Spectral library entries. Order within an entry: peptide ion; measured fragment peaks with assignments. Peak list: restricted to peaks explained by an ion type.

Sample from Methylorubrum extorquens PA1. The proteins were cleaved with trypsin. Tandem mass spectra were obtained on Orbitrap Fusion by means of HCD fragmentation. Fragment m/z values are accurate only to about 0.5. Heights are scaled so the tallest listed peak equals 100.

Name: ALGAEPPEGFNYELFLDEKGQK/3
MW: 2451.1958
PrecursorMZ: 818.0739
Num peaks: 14
157.11 11 a2
185.20 5 b2
242.04 11 b3
258.07 9 y2-NH3
313.08 7 b4
332.11 5 y3
442.25 8 b5 or y4-H2O
589.28 3 y5
671.36 24 y17³⁺
765.34 3 b8
932.53 4 b17²⁺
1006.29 100 y17²⁺
1070.66 3 y18²⁺
1134.59 4 y20²⁺
Conf.: 99%

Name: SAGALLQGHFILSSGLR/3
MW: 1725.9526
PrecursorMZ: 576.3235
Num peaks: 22
120.24 11 immonium F
131.15 68 a2
159.12 40 b2
216.16 34 b3
259.18 14 a4
432.18 17 y4
515.27 19 y9²⁺
543.85 9 y10²⁺
599.01 52 y11-H2O²⁺
608.01 15 y11²⁺
632.46 46 y6
664.51 66 y12²⁺
721.04 59 y13²⁺
745.59 28 y7
756.49 18 y14²⁺
776.70 46 b16²⁺ or y15-NH3²⁺
785.13 100 y15²⁺
892.60 23 y8
1086.62 27 y10
1087.70 18 y10+i
1214.70 18 y11
1215.76 9 y11+i
Conf.: 99%

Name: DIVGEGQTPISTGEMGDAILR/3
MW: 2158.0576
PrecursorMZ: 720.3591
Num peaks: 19
175.08 24 y1
201.12 48 a2
229.13 32 b2
271.17 16 y2-NH3
288.19 23 y2
300.15 12 a3
385.28 13 b4
486.24 13 a5
587.40 26 y5
644.40 100 y6
645.47 20 y6+i
680.49 13 y13²⁺
775.66 36 y7
776.76 13 y7+i
800.41 18 b8
904.61 20 y8
961.57 42 y9
1062.66 13 y10
1149.57 20 y11
Conf.: 99%

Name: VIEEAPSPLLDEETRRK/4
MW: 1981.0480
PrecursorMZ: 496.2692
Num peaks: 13
129.15 11 y1-H2O
147.16 7 y1
185.22 27 a2
213.09 16 b2
419.75 39 y10³⁺
471.24 8 b4
516.51 11 b10-H2O²⁺
524.02 45 y8²⁺
542.41 9 b5
580.54 24 y9²⁺
629.24 100 y10²⁺
672.73 16 y11²⁺
756.68 6 y13²⁺
Conf.: 99%